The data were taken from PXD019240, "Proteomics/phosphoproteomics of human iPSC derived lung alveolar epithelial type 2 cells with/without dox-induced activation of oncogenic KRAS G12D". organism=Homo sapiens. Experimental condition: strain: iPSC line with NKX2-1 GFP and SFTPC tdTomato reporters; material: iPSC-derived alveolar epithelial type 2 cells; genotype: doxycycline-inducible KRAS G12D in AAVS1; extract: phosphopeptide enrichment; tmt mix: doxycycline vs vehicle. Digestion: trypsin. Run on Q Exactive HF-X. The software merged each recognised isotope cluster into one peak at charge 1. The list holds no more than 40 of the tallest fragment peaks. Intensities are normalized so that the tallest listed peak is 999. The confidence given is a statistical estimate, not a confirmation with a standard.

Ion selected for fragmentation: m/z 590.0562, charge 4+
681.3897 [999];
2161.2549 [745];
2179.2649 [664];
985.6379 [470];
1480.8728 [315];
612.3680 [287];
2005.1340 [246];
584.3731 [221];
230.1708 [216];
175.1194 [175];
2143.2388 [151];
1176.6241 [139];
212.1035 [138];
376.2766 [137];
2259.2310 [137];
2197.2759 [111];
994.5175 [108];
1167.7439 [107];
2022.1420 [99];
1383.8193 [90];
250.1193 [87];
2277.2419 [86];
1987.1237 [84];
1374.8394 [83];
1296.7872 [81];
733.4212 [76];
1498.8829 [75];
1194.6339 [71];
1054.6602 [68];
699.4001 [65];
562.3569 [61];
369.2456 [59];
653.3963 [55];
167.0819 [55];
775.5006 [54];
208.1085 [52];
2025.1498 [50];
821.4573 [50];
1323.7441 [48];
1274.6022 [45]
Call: (tmt)-RPES(ph)PSEIS(ph)PIK(tmt)GSVR
Match confidence: 95%
Close rivals: (tmt)-RPESPS(ph)EIS(ph)PIK(tmt)GSVR (prob. 5%)
Positional isomers that this scan does not fully resolve.
Chemical formula: C90[13C]8H169N25[15N]2O35P2
Species: Homo sapiens
Ions assigned (top candidate): 175.1194 = y1+, 230.1708 = cleaved tag, 584.3731 = a3+, 612.3680 = b3+, 681.3897 = b4-H3PO4+, 775.5006 = y5+, 985.6379 = y7+, 994.5175 = b7-H3PO4+, 1054.6602 = y8-H3PO4+, 1167.7439 = y9-H3PO4+, 1274.6022 = b9-H3PO4+, 1296.7872 = y10-H3PO4+, 1383.8193 = y11-H3PO4+, 1480.8728 = y12-H3PO4+